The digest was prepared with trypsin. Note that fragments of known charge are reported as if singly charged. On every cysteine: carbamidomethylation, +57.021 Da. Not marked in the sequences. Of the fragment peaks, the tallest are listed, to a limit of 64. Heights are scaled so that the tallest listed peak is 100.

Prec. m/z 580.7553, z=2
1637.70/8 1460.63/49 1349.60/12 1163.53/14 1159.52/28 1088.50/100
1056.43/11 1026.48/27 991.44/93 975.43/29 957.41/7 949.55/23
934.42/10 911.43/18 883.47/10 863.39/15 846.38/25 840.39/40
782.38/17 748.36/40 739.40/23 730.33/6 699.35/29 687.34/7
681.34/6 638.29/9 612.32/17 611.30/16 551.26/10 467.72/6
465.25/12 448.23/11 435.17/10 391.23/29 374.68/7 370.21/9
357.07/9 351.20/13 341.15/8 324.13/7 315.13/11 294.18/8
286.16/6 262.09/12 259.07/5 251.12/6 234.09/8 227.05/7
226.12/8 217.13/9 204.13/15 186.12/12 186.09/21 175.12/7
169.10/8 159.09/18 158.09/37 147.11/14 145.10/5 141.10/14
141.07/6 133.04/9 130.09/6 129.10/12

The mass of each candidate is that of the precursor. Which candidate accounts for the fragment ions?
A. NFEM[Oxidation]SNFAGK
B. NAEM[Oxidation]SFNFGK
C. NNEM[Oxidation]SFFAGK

NAEM[Oxidation]SFNFGK, choice B. How many b and y ions match? 2 for A, 10 for B and 2 for C.

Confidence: 0.99
Peaks accounted for: y1 = 147.11, y2 = 204.13, y3 = 351.20, y4 = 465.25, y5 = 612.32, y6 = 699.35, y7 = 846.38, y8 = 975.43, b2 = 186.09, b3 = 315.13, y1-H2O = 129.10, y1-NH3 = 130.09, y2-H2O = 186.12, y6-H2O = 681.34, y7-CH4SO = 782.38, y8-CH4SO = 911.43, y8-H2O = 957.41, a2 = 158.09